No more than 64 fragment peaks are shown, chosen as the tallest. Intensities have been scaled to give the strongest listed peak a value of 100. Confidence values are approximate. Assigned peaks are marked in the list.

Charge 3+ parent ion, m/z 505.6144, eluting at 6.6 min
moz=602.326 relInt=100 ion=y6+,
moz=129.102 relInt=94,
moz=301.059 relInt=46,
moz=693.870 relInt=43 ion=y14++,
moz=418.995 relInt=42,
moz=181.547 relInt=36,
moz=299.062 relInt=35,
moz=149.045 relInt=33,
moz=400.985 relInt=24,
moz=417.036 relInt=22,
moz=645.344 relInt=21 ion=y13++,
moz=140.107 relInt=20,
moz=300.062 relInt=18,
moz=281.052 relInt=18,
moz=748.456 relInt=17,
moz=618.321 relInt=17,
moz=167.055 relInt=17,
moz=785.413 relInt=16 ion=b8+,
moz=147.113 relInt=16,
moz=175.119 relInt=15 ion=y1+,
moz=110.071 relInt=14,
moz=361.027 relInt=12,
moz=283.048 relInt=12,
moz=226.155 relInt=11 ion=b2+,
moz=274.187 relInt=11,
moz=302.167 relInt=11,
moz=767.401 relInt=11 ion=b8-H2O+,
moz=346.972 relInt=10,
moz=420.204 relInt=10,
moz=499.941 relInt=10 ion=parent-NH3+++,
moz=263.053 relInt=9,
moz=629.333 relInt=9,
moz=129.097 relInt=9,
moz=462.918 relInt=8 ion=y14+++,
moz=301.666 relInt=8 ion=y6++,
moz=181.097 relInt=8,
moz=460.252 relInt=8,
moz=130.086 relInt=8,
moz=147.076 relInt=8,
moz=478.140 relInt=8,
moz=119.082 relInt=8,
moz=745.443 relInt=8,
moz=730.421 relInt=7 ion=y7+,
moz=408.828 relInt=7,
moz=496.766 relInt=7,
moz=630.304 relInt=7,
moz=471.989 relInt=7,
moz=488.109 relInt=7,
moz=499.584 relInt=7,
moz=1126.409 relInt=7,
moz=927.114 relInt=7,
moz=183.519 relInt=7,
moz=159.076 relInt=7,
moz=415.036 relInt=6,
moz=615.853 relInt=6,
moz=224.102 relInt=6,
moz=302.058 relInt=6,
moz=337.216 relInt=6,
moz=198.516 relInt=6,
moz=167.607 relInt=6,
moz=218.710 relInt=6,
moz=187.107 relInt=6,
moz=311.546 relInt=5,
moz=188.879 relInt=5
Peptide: KPSGGSSK[Propionyl]KPATSAR (tentative, 40%) / another sequence or form (tentative, 60%)

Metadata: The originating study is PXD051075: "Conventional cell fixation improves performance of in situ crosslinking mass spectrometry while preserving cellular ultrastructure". The study covers Escherichia coli and Homo sapiens. Recorded for this sample: strain: A549; material: cells; treatment: no fixation; dose: 1 mM labeling reagent; time: 30 min labeling; medium: Ham's F-12K with 10% FBS. Proteolysis: trypsin. Which instrument and fragmentation? Orbitrap Eclipse and HCD.